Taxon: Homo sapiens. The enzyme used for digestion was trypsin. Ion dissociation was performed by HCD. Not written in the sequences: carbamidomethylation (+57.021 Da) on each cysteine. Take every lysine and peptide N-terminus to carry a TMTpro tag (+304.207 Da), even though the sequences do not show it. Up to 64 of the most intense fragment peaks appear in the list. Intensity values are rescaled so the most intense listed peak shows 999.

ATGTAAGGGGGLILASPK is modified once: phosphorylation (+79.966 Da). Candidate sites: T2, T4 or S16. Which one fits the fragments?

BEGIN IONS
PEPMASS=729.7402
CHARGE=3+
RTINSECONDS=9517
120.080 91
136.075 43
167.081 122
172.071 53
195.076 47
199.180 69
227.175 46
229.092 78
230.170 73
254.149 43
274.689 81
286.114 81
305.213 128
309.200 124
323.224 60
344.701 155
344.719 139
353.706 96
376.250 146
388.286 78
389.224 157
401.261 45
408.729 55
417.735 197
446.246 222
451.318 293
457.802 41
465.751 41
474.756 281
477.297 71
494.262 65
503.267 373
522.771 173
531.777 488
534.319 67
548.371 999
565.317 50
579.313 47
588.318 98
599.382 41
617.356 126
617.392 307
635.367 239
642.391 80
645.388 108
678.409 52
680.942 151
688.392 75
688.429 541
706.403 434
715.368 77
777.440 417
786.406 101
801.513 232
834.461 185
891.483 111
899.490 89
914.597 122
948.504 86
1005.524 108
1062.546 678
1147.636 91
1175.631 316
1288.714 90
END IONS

S16 is the modified position, so the peptide reads ATGTAAGGGGGLILAS(ph)PK. b5 at 706.403, b6 at 777.440 and b11 at 1062.546 will fit S16 but will not fit T4. Ion(s) b5 at 706.403, b6 at 777.440 and b11 at 1062.546: match for S16, no match for T2.

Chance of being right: 0.99
Fragment assignments:
- y1 +K, 451.32
- y2 +P, 548.37
- y2^2+, 274.69
- y3 +S(ph), 715.37
- y4 +A, 786.41
- y5 +L, 899.49
- b1 +A, 376.25
- b2 +T, 477.30
- b3 +G, 534.32
- b4 +T, 635.37
- b5 +A, 706.40
- b6 +A, 777.44
- b7 +G, 834.46
- b8 +G, 891.48
- b9 +G, 948.50
- b10 +G, 1005.52
- b11 +G, 1062.55
- b12 +L, 1175.63
- b13 +I, 1288.71
- y3-H3PO4, 617.39
- y3-H3PO4^2+, 309.20
- y4-H3PO4, 688.43
- y4-H3PO4^2+, 344.72
- y5-H3PO4, 801.51
- y5-H3PO4^2+, 401.26
- y6-H3PO4, 914.60
- y6-H3PO4^2+, 457.80
- b4-H2O, 617.36
- b5-H2O, 688.39
- a5, 678.41
- a12, 1147.64
- int. GGG, 172.07
- int. LI-CO, 199.18
- int. LI, 227.18
- int. GGGG, 229.09
- whole tag, 305.21